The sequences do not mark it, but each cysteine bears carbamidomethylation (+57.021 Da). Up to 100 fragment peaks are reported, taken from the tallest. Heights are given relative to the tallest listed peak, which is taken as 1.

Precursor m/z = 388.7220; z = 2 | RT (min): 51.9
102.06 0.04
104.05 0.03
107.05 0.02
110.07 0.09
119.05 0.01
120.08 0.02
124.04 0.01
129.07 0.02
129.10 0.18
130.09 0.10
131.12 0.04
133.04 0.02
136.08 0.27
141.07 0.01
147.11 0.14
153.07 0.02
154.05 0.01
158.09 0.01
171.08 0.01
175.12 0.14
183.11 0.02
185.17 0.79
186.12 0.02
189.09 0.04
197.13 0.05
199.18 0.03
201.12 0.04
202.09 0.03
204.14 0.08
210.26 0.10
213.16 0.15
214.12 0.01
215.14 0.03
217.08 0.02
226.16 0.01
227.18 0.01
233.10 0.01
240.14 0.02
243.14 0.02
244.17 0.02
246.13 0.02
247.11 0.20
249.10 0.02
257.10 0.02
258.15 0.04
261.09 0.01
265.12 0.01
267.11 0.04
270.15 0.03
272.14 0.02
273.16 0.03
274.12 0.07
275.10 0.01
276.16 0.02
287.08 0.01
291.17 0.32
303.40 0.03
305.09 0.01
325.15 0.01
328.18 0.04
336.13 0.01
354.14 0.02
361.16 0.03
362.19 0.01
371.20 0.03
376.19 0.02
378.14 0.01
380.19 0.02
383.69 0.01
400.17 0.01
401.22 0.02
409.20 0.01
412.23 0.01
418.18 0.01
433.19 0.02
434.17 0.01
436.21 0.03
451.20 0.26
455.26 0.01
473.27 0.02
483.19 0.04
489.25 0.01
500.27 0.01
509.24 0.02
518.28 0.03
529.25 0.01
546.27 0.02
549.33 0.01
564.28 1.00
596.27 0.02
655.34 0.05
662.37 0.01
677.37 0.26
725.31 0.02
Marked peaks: 564.28 (y5), 185.17 (a2), 291.17 (y3), 451.20 (y4), 677.37 (y6), 129.10 (y1-H2O), 213.16 (b2), 147.11 (y1), 130.09 (y1-NH3), 204.14 (y2), 274.12 (int(LC)), 199.18 (int(IL-CO)), 273.16 (y3-H2O), 361.16 (int(LCS)), 133.04 (Imm-C(cam)), 433.19 (y4-H2O), 546.27 (y5-H2O), 246.13 (int(LC-CO)), 186.12 (y2-H2O), 227.18 (int(IL)), 305.09 (int(CSG)), 434.17 (y4-NH3), 418.18 (int(LCSG)), 287.08 (int(CSG-H2O))
Peptide: VILCSGK (prob. 0.99)
Formula: C33H61N9O10S
Theoretical neutral mass: 775.4262 Da
Matched intensity: 62%
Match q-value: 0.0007
Taxon: Drosophila melanogaster
Residues the ladder does not order: none

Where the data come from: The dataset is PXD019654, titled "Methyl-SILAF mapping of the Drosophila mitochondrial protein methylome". The sample was obtained from Drosophila melanogaster. Proteolysis was carried out with trypsin. The fragments were produced by HCD.